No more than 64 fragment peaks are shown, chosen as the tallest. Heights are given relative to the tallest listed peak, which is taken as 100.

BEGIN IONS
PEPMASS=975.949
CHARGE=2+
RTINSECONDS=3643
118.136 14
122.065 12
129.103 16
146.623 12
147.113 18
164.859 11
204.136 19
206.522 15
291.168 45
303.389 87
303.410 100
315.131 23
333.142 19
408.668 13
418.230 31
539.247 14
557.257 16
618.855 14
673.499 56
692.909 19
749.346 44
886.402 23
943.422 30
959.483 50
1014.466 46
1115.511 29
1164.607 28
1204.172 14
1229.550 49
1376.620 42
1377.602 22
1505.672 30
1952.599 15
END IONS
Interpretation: TSSGIEFNTAGHSNQESGK
Est. probability: 99%
Mods: none
Formula: C79H123N25O33
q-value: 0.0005
Interpreted peaks:
y1-18 129.10
y1 147.11
y2 204.14
y3 291.17
b4-18 315.13
b4 333.14
b6-18 557.26
y7 749.35
y8 886.40
y9 943.42
y10 1014.47
y11 1115.51
y12 1229.55
y13 1376.62
y14 1505.67

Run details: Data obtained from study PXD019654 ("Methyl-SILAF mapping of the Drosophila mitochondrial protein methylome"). Sample species: Drosophila melanogaster. Proteolysis was carried out with trypsin. Precursors were fragmented using HCD.